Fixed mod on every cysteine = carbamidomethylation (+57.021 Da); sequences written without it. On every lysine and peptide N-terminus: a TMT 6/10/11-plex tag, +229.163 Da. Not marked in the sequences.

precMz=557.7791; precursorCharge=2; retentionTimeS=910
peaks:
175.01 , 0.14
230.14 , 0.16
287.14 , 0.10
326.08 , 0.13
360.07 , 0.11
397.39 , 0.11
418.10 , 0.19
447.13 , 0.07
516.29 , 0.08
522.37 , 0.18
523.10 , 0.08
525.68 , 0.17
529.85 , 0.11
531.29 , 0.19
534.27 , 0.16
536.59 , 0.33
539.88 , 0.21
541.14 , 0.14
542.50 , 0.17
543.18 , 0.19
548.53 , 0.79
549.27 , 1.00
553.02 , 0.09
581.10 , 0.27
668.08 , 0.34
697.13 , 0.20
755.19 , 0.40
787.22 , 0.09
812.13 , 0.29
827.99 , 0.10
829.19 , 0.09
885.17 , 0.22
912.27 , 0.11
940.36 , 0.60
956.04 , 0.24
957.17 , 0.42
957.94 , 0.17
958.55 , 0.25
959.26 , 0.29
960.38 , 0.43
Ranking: {"GMYSSGQR": "99%"}
PTMs: only the fixed ones; Intensity explained: 42%; Cleavages seen: 7 of 7; Taxon: Mus musculus
Peak identities: 175.01: y1, 287.14: b1, 360.07: y3, 418.10: b2, 447.13: y4, 516.29: y5-18, 534.27: y5, 548.53: p-18(2+), 553.02: a3, 581.10: b3, 668.08: b4, 697.13: y6, 755.19: b5, 812.13: b6, 827.99: y7, 940.36: b7

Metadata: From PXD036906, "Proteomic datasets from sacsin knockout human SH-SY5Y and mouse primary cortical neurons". The material is from Mus musculus. Proteolysis: trypsin. Peptides were fragmented with CID. Fragment tolerance: 0.5 m/z.